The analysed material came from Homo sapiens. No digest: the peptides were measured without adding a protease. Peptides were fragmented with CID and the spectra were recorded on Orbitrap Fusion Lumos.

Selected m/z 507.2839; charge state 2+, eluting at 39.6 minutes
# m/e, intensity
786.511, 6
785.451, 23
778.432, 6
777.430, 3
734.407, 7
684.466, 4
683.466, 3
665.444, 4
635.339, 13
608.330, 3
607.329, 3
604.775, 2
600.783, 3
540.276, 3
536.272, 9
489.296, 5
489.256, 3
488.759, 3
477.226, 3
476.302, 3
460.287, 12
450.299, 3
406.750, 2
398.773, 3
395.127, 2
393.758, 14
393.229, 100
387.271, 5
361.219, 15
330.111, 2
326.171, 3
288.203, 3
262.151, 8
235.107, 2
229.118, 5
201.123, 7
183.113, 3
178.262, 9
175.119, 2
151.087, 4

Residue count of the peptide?
9 amino acid residues.

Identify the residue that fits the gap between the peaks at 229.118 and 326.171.
The residue mass of proline (P) is 97.053, which matches the gap of 97.053.

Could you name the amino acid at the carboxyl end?
R, arginine.

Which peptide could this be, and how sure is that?
EVPEVVVSR
Reliability: 99%

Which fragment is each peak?
175.119 [y1], 201.123 [a2], 229.118 [b2], 262.151 [y2], 326.171 [b3], 361.219 [y3], 393.229 [y7++], 460.287 [y4], 536.272 [b5-H2O], 635.339 [b6-H2O], 734.407 [b7-H2O], 785.451 [y7]

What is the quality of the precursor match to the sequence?
Error -2.0 ppm vs. calculated m/z 507.2849.

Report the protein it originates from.
TGF-beta-activated kinase 1 and MAP3K7-binding protein 2 (TAB2, Q9NYJ8), residues 22 to 30.

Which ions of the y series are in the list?
y1, y2, y3, y4 and y7.

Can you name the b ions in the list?
b2 and b3.